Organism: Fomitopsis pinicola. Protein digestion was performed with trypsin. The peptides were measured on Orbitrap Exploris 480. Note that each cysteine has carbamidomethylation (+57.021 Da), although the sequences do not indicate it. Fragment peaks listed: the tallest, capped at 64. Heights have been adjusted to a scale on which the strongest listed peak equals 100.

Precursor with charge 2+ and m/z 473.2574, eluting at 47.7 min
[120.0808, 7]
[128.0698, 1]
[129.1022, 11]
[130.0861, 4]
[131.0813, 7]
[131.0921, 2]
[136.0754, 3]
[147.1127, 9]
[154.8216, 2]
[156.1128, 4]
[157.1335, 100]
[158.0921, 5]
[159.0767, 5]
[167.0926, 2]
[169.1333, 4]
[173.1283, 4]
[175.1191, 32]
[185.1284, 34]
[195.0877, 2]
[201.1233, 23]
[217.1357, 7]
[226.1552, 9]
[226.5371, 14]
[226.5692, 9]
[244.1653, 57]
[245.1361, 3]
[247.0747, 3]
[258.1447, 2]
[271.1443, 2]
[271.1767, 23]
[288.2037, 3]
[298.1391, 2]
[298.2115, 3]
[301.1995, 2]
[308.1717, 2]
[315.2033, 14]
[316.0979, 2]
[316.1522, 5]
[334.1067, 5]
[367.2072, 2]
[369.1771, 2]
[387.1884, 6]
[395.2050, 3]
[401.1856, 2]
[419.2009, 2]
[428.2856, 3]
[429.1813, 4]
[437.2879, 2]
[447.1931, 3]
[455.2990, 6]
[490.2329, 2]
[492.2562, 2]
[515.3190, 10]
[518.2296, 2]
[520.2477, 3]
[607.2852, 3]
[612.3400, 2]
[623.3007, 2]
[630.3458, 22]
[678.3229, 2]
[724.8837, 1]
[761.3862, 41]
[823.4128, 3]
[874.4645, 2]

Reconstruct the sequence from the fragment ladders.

Precursor (2+) at m/z 473.2574: neutral mass 944.500 Da.

The y ions, taken from the C-terminus, build up from water plus a proton (19.018):
y1 147.1127: +128.0949 = K
y2 244.1653: +97.0526 = P
y3 315.2033: +71.0380 = A
y4 428.2856: +113.0823 = L/I
y5 515.3190: +87.0334 = S
y6 630.3458: +115.0268 = D
y7 761.3862: +131.0404 = M
y8 874.4645: +113.0783 = L/I
From: last y ion; to: whole peptide (MH+); difference: 71.04 = A

b series (read from the N-terminus; start 1.007, a proton):
b2 185.1284: +184.1211 = perhaps A + L/I (order unknown)
b 518.2296: +333.1012 = perhaps M(+15.99) + W (order unknown)

The peptide comes out as ALMDSLAPK, calculated mass 944.500 Da. Telling L from I takes more than these masses.

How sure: almost certain
Identified fragments: y1-H2O at 129.1022; y1-NH3 at 130.0861; y1 at 147.1127; a2 at 157.1335; int SL-CO at 173.1283; b2 at 185.1284; int SL at 201.1233; y2-H2O at 226.1552; y2 at 244.1653; int MD at 247.0747; int DSL-H2O at 298.1391; y3 at 315.2033; int MDS-H2O at 316.0979; int DSL at 316.1522; int MDS at 334.1067; int DSLA at 387.1884; y4 at 428.2856; int LMDS at 447.1931; a5 at 490.2329; y5 at 515.3190; b5 at 518.2296; y6-H2O at 612.3400; y6 at 630.3458; y7 at 761.3862; y8 at 874.4645